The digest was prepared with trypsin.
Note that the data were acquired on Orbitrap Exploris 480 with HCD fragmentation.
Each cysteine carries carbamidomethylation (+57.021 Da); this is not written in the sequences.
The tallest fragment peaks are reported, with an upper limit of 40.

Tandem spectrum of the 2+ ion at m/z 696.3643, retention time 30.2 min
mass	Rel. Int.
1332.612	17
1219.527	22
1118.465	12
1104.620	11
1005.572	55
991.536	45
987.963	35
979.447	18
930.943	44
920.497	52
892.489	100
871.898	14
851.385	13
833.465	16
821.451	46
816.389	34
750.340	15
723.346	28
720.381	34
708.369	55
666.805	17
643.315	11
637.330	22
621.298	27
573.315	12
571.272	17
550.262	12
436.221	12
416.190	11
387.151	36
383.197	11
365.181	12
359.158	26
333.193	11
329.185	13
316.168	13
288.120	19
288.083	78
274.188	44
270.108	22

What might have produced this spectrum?
DATLASLFQAQAR [0.99]

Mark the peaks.
| m/z | ion |
|---|---|
| 920.497 | y8 |
| 991.536 | y9 |
| 720.381 | y6 |
| 270.108 | b3-H2O |
| 288.120 | b3 |
| 833.465 | y7 |
| 573.315 | y5 |
| 383.197 | b4-H2O |
| 1104.620 | y10 |

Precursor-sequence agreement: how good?
m/z (calc) = 696.3675; error = -4.6 ppm.